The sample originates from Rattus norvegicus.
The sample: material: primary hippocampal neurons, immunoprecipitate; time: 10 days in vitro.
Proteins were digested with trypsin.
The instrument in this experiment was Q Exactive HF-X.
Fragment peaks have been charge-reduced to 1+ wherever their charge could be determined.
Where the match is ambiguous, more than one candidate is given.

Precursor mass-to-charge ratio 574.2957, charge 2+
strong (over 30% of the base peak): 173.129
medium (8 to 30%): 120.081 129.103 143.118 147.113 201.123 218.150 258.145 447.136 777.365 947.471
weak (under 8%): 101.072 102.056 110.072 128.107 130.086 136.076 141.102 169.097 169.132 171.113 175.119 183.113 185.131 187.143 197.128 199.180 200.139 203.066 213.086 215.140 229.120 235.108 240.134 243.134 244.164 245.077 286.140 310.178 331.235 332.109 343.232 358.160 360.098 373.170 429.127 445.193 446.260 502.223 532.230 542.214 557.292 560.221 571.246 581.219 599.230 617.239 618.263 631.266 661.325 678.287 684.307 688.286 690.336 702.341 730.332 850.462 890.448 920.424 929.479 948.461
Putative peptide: SLGLSDEDIAK
ID confidence: 0.99
Chemical formula: C48H82N12O20
Calculated monoisotopic mass: 1146.5768 Da
Stretches of unproven order: S1-L2, D6-E7
Ions assigned:
imm E: 102.056
y1-H2O: 129.103
y1-NH3: 130.086
internal-LG-CO: 143.118
y1: 147.113
internal-LG: 171.113
a2: 173.129
b2-H2O: 183.113
internal-IA: 185.131
y2-H2O: 200.139
b2: 201.123
internal-SD: 203.066
y2: 218.150
internal-DI: 229.120
b3-H2O: 240.134
internal-DE: 245.077
b3: 258.145
y3: 331.235
internal-SDE: 332.109
internal-EDI: 358.160
internal-GLSD: 373.170
internal-LSDE: 445.193
y4: 446.260
internal-SDED: 447.136
y5-H2O: 557.292
y6: 690.336
y7: 777.365
y8: 890.448
y9: 947.471